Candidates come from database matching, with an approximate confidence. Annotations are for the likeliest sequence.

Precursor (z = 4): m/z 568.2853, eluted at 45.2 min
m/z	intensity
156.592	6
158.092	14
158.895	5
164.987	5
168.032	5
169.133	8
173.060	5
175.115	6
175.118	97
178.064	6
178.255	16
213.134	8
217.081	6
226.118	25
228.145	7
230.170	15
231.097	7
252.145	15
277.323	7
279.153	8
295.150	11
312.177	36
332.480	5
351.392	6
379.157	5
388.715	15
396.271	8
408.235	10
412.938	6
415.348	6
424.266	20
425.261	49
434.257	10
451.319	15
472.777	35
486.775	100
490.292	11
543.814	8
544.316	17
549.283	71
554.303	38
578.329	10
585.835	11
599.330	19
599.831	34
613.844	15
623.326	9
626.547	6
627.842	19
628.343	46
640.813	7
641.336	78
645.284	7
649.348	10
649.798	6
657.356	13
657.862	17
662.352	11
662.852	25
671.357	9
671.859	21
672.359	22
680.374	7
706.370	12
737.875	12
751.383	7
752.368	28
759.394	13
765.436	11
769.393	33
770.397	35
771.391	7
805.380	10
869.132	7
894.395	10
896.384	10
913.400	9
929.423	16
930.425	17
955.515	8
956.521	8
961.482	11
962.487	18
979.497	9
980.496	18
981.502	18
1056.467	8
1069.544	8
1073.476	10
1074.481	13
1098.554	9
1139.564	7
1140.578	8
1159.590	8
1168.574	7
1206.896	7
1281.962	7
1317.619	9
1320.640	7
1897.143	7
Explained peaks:
175.118,y(1)+ +R
312.177,y(2)+ +H
156.592,y(2)++
425.261,y(3)+ +L
213.134,y(3)++
554.303,y(4)+ +E
641.336,y(5)+ +S
769.393,y(6)+ +Q
929.423,y(7)+ +C(+57.02)
1073.476,y(9)+ +GS
649.798,y(11)++ +PQ
434.257,b(1)+ +(+304.21)-E
549.283,b(2)+ +D
388.715,b(4)++ +AR
486.775,b(6)++ +PV
599.330,b(8)++ +PQ
627.842,b(9)++ +G
671.357,b(10)++ +S
158.092,y(1)-NH3+
295.150,y(2)-NH3+
408.235,y(3)-NH3+
623.326,y(5)-H2O+
752.368,y(6)-NH3+
759.394,b(4)-NH3+
955.515,b(6)-NH3+
662.352,b(10)-H2O++
217.081,int. SE
226.118,int. PQ
228.145,int. AR
424.266,int. ARPV
930.425,y(7)+ isotope
956.521,b(6)-NH3+ isotope
1074.481,y(9)+ isotope
First choice: (+304.21)-EDARPVPQGSC(+57.02)QSELHR [almost certain, 99%]
Chemical formula: C87[13C]7H153N29[15N]2O32S
Calculated monoisotopic mass: 2269.1194 Da
Precursor mass error: -3.2 ppm
Intensity explained: 51%
Backbone bonds with an ion: 13 of 16
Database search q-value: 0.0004
Protein match: Insulin-like growth factor-binding protein 4 (IGFBP4, P22692)
Residues: 164-180
Protein's organism: Homo sapiens
Measured neutral mass: 2269.112 Da
Residues the ladder does not order: A3-R4, P5-V6, P7-Q8

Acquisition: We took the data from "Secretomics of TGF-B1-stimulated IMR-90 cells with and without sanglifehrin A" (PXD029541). The sample comes from Homo sapiens. Digested with trypsin.